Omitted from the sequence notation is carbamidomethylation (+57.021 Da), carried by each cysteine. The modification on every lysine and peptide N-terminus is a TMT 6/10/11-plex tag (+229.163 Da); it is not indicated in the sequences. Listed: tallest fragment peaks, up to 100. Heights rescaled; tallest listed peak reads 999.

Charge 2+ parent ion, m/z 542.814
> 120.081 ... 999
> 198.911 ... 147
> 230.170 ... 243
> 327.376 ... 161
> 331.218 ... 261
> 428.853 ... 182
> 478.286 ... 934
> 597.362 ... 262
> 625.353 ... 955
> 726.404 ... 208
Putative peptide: TFFTQVL - 95%
Chemical formula: C50[13C]4H82N9[15N]O13; Intensity explained: 89%; Backbone bonds with an ion: 4 of 6; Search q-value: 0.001; From protein: Catalase (cat, Q9PT92); Neutral mass: 1083.613 Da; Residues the ladder does not order: Q5-L7
Fragment matches: 331.218 [b1 +T]; 478.286 [b2 +F]; 625.353 [b3 +F]; 726.404 [b4 +T]; 597.362 [a3]; 120.081 [imm F]; 230.170 [tag ion]

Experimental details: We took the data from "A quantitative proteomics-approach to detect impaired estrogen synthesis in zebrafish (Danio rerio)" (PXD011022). Taxon: Danio rerio. The sample: material: liver; time: 21 days exposure. The peptides come from proteins digested with trypsin. Acquisition instrument: Q Exactive.